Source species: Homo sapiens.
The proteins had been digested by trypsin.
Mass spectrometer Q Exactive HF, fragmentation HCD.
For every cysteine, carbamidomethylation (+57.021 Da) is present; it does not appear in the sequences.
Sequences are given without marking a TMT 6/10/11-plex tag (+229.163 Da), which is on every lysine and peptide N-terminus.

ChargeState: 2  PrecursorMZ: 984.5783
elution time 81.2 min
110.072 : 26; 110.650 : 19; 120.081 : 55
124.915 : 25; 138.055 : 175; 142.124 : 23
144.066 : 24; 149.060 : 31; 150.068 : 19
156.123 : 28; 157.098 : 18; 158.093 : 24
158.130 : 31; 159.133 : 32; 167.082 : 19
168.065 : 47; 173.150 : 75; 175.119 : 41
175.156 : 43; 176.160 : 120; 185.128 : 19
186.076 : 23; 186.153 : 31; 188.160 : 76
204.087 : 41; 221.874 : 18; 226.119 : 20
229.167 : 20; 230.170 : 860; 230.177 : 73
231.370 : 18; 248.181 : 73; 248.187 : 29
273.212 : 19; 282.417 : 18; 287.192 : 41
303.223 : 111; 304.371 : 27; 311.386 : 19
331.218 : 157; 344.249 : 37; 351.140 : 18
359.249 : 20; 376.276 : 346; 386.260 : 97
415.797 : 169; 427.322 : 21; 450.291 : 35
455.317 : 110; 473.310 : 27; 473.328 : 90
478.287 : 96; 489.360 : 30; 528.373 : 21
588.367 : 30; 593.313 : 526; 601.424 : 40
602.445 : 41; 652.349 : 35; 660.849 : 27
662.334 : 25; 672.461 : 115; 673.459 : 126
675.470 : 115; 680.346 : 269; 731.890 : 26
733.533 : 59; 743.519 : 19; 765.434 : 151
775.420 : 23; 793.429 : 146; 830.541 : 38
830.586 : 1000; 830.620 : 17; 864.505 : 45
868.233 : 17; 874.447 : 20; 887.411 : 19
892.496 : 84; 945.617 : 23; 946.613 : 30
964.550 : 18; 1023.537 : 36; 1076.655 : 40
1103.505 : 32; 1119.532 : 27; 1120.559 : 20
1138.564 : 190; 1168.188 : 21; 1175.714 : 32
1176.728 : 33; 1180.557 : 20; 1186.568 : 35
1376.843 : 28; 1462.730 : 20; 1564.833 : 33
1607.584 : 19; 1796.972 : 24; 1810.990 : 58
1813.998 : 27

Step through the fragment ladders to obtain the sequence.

Precursor record: m/z 984.5783 | charge 2+ | neutral mass 1967.142 Da.

The y series goes from the C-terminus, and its starting value is water plus a proton (19.018):
y1 376.276: +357.258 = K(+229.16)
y2 733.533: +357.257 = K(+229.16)
y3 830.586: +97.053 = P
y4 945.617: +115.031 = D
y5 1076.655: +131.038 = M
y6 1175.714: +99.059 = V
Gap from the last y ion to MH+: 792.44 = an unresolved gap

Reading from the N-terminal end, the b series starts at a proton (1.007):
b1 331.218: +330.211 = T with the terminal +229.16
b2 478.287: +147.069 = F
b3 593.313: +115.026 = D
b4 680.346: +87.033 = S
b5 793.429: +113.083 = L/I
b6 892.496: +99.067 = V
b7 1023.537: +131.041 = M
b8 1138.564: +115.027 = D
From: last b ion; to: whole peptide (MH+ - H2O); difference: 811.57 = an unresolved gap

TFDSIVMDPKK matches; calculated mass 1967.137 Da. These steps cannot tell L from I.

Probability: 0.99
Fragment ions: 120.08 imm F; 230.17 intact tag; 303.22 a1; 331.22 b1; 359.25 y1-NH3; 376.28 y1; 427.32 internal-PK-CO; 450.29 a2; 455.32 internal-PK; 478.29 b2; 588.37 y6++; 593.31 b3; 652.35 a4; 662.33 b4-H2O; 680.35 b4; 733.53 y2; 765.43 a5; 775.42 b5-H2O; 793.43 b5; 830.59 y3; 864.51 a6; 892.50 b6; 945.62 y4; 1023.54 b7; 1076.66 y5; 1120.56 b8-H2O; 1138.56 b8; 1175.71 y6